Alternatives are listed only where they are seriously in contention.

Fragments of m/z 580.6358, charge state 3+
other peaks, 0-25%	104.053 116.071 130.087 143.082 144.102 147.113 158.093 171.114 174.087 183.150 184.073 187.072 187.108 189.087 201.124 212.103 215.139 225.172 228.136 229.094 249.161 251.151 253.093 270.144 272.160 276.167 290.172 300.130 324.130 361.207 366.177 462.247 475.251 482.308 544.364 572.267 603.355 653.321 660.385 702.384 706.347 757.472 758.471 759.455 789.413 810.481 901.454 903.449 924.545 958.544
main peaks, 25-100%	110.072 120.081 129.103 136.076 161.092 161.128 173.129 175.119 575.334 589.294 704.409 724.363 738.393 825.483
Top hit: TSVLHDALNSINNAE[+14.0157]K
Estimated confidence: 90%
Error: +0.3 ppm; Neutral mass: 1738.886 Da
Identified fragments: 147.113: y1; 290.172: y2; 361.207: y3; 475.251: y4; 589.294: y5; 702.384: y6; 789.413: y7; 903.449: y8; 189.087: b2; 653.321: b6; 724.363: b7; 129.103: y1-H2O; 130.087: y1-NH3; 272.160: y2-H2O; 572.267: y5-NH3; 270.144: b3-H2O; 706.347: b7-H2O; 161.092: a2; 300.130: int(NNA); 324.130: int(HDA); 366.177: int(LHD); 110.072: Imm-H

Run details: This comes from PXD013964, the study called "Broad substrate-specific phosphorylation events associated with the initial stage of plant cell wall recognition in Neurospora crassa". Origin (species): Neurospora crassa. Sample conditions: strain: FGSC 2489; genotype: wild type; medium: Vogel's salts, pre-grown on 2% sucrose; treatment: D-galacturonic acid + L-rhamnose; dose: 1 mM each; time: 2 minute. Digestion protease: trypsin. Spectrometer: Q Exactive.